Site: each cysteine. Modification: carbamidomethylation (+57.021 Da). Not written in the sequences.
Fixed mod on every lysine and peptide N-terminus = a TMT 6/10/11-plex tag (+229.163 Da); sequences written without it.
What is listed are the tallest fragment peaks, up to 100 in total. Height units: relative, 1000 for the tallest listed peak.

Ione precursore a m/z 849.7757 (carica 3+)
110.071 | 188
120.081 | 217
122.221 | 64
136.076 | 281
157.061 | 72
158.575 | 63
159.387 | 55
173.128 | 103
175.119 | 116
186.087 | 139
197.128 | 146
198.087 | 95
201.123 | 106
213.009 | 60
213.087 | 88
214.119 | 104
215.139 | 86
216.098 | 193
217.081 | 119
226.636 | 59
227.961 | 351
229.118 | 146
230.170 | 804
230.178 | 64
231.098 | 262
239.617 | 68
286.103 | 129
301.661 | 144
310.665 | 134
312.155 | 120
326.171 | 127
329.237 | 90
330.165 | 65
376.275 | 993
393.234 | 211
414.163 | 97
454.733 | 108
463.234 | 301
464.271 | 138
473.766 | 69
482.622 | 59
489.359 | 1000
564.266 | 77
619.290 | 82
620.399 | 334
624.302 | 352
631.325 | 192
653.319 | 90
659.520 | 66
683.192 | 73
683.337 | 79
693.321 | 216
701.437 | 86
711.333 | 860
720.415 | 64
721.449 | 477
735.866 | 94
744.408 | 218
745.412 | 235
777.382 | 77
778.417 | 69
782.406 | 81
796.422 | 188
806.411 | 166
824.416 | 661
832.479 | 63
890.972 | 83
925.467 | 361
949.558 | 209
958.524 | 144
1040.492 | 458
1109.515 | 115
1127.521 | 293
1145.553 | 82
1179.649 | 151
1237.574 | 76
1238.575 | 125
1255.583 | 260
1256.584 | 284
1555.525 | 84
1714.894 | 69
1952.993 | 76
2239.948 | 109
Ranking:
- YACSITDSQLTEVETMLK, probability 0.99
Modifications: only the fixed ones
Molecular formula: C104[13C]8H185N23[15N]2O37S2
Calculated mass: 2546.3014 Da
Mass error: +1.5 ppm
Matched intensity: 69%
Cleavages seen: 15 of 17
Protein's organism: Drosophila melanogaster
Order not fixed by the main ion series: T11-E12, V13-E14
Peak identities: 136.076 Imm-Y, 173.128 int(SI-28), 197.128 int(IT-18), 198.087 int(SQ-18), 201.123 int(SI), 213.087 int(TE-18), 215.139 int(IT), 216.098 int(SQ), 217.081 int(TD), 229.118 int(EV), 230.170 whole tag, 231.098 int(TE), 312.155 int(ITD-18), 330.165 int(ITD), 376.275 y1, 393.234 b1, 464.271 b2, 489.359 y2, 620.399 y3, 624.302 b3, 683.337 a4, 693.321 b4-18, 711.333 b4, 721.449 y4, 745.412 y11-18(2+), 796.422 a5, 806.411 b5-18, 824.416 b5, 832.479 y5-18, 925.467 b6, 949.558 y6, 1040.492 b7, 1109.515 b8-18, 1127.521 b8, 1179.649 y8, 1237.574 b9-18, 1255.583 b9, 1256.584 b9 M+1

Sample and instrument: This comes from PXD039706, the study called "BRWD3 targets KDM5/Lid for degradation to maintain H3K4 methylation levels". Sample from Drosophila melanogaster. Recorded for this sample: material: embryos; time: 18-24 h after egg laying; extract: anti-HA immunoprecipitation; mixed conditions: BRWD3-HA IP and Oregon-R control IP, 3 replicates each. Proteolysis was carried out with trypsin. Spectra were recorded on Orbitrap Fusion using HCD fragmentation.